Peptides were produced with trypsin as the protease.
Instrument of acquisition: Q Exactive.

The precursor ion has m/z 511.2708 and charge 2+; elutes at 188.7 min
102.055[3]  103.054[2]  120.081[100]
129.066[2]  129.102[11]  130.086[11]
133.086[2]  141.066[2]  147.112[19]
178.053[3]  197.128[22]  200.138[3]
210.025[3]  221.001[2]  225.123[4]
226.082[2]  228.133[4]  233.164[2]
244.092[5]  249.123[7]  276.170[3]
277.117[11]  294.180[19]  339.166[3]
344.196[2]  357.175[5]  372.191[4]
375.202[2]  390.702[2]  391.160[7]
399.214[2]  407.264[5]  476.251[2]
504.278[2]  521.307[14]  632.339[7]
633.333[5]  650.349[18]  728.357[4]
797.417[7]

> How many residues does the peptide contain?
It has 8 residues.

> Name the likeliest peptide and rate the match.
[Gln->pyro-Glu]-QLFENLFK 99%

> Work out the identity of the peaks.
102.055 -> immonium E | 120.081 -> immonium F | 129.102 -> y1-H2O | 130.086 -> y1-NH3 | 147.112 -> y1 | 197.128 -> a2 | 200.138 -> int. NL-CO | 225.123 -> b2 | 226.082 -> int. EN-H2O | 228.133 -> int. NL | 244.092 -> int. EN | 249.123 -> int. FE-CO | 276.170 -> y2-H2O | 277.117 -> int. FE | 294.180 -> y2 | 339.166 -> int. ENL-H2O | 344.196 -> a3 | 357.175 -> int. ENL | 372.191 -> b3 | 375.202 -> int. NLF | 390.702 -> y6-NH3²⁺ | 391.160 -> int. FEN | 399.214 -> y6²⁺ | 407.264 -> y3 | 504.278 -> y4-NH3 | 521.307 -> y4 | 632.339 -> y5-H2O | 650.349 -> y5 | 728.357 -> b6 | 797.417 -> y6

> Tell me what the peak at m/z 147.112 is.
The signal at m/z 147.112 is annotated y1: the last residue (K), charge 1+.

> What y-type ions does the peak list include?
y1, y2, y3, y4, y5 and y6.

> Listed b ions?
b2, b3 and b6.